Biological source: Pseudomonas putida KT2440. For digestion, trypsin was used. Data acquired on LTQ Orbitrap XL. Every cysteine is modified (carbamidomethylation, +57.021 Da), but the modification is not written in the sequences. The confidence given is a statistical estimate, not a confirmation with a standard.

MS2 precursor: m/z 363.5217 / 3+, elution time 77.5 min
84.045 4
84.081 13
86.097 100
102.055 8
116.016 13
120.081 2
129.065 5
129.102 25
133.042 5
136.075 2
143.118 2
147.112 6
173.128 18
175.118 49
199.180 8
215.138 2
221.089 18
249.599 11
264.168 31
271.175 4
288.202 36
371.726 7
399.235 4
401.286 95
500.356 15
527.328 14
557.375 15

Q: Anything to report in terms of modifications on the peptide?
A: No, none to report.

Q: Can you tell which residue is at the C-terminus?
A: R, that is, arginine.

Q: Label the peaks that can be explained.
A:
175.118  y_1
288.202  y_2
401.286  y_3
500.356  y_4
557.375  y_5
129.065  b_2
271.175  y_2-NH3
84.045  Imm-E-H2O
86.097  Imm-L/I
102.055  Imm-E
133.042  Imm-C(cam)

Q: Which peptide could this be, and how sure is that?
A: AGENCGVLLR
Est. probability: 99%

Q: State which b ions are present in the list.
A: b2.

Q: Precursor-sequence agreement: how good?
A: Referenced to the computed m/z of 363.5221, the error is -1.1 ppm.

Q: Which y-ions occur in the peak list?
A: y1, y2, y3, y4 and y5.

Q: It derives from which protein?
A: Elongation factor Tu-B (tufB, Q88QN7), residues 274 to 283; number of other genes with the same peptide: 1.